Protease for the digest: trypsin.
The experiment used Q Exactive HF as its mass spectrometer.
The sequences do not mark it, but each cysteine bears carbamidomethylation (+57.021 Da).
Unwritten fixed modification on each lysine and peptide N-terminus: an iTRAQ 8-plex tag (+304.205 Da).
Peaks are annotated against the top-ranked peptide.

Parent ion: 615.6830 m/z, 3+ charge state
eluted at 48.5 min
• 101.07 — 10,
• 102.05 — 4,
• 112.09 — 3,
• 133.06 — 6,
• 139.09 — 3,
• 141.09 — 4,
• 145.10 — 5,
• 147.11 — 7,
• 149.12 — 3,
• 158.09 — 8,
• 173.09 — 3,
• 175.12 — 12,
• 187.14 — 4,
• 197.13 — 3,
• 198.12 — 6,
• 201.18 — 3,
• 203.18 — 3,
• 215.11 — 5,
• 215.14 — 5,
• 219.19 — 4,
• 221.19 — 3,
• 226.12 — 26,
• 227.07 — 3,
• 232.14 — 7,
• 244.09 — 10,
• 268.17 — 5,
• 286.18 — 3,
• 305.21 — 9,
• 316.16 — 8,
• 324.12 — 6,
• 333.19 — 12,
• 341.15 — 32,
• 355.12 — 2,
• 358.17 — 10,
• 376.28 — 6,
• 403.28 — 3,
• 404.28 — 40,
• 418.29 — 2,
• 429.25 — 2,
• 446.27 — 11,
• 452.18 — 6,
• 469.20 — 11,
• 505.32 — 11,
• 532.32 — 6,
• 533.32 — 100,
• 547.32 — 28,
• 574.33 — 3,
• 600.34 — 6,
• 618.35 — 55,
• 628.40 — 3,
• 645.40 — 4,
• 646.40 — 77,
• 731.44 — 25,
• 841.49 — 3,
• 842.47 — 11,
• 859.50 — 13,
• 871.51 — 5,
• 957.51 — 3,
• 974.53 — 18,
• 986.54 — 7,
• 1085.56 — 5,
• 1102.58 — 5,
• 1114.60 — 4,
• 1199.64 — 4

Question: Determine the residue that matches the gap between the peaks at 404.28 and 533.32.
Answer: The gap amounts to 129.04; the matching residue is glutamate (E) at residue mass 129.04.

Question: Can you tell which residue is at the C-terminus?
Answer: R = arginine.

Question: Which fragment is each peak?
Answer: 175.12 -> y1 +R; 232.14 -> y2 +G; 333.19 -> y3 +T; 446.27 -> y4 +L; 547.32 -> y5 +T; 618.35 -> y6 +A; 731.44 -> y7 +L; 859.50 -> y8 +Q; 974.53 -> y9 +D; 1102.58 -> y10 +Q; 1199.64 -> y11 +P; 404.28 -> b1 +V; 533.32 -> b2 +E; 646.40 -> b3 +L; 871.51 -> b5 +PQ; 986.54 -> b6 +D; 1114.60 -> b7 +Q; 158.09 -> y1-NH3; 215.11 -> y2-NH3; 316.16 -> y3-NH3; 429.25 -> y4-NH3; 841.49 -> y8-H2O; 842.47 -> y8-NH3; 1085.56 -> y10-NH3; 628.40 -> b3-H2O; 376.28 -> a1; 505.32 -> a2; 173.09 -> internal AT; 187.14 -> internal TL-CO; 197.13 -> internal TL-H2O; 198.12 -> internal PQ-CO; 215.14 -> internal TL; 226.12 -> internal PQ; 244.09 -> internal QD; 268.17 -> internal LAT-H2O; 286.18 -> internal LAT; 341.15 -> internal PQD; 469.20 -> internal PQDQ; 101.07 -> imm Q; 102.05 -> imm E; 112.09 -> imm R-NH3

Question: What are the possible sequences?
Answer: VELPQDQLATLTGR - 99%